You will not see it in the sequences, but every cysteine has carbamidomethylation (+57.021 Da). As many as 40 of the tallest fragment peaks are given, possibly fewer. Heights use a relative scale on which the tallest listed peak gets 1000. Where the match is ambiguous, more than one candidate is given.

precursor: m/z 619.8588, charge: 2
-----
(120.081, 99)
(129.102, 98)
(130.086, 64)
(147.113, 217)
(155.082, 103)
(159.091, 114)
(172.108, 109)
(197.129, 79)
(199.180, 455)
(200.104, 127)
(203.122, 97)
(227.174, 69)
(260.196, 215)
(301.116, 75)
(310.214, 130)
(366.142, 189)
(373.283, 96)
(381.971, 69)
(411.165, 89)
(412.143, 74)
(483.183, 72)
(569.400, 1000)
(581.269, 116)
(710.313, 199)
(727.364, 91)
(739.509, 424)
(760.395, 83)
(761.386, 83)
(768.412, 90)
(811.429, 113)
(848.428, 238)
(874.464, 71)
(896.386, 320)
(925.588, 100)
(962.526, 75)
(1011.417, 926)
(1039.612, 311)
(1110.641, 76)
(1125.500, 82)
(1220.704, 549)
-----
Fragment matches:
ion	m/z
y5	569.400
internal II-CO	199.180
y7	739.509
y11	1039.612
b10-H2O	848.428
y1	147.113
y2	260.196
internal IPV	310.214
b2	200.104
a2	172.108
y9	925.588
y1-H2O	129.102
y3	373.283
b5-H2O	411.165
internal PV	197.129
y12	1110.641
internal AGGN(deam)	301.116
b5-NH3	412.143
b6-NH3	483.183
internal II	227.174
y1-NH3	130.086
Candidate peptides:
1. QAGGN(deam)AGIPVIIK	95%
PTMs: deamidation on N5
Formula: C55H95N15O17
Precursor mass error: +0.0 ppm
Explained intensity: 54%
Cleavages seen: 8 of 12
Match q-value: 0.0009
Order not fixed by the main ion series: N5-A6, G7-I8, P9-V10

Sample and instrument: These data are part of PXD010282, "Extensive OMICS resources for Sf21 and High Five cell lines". Organisms in this study: Spodoptera frugiperda and Trichoplusia ni. Protein cleavage by trypsin. Fragments with a clear isotope pattern were recalculated as singly charged ions.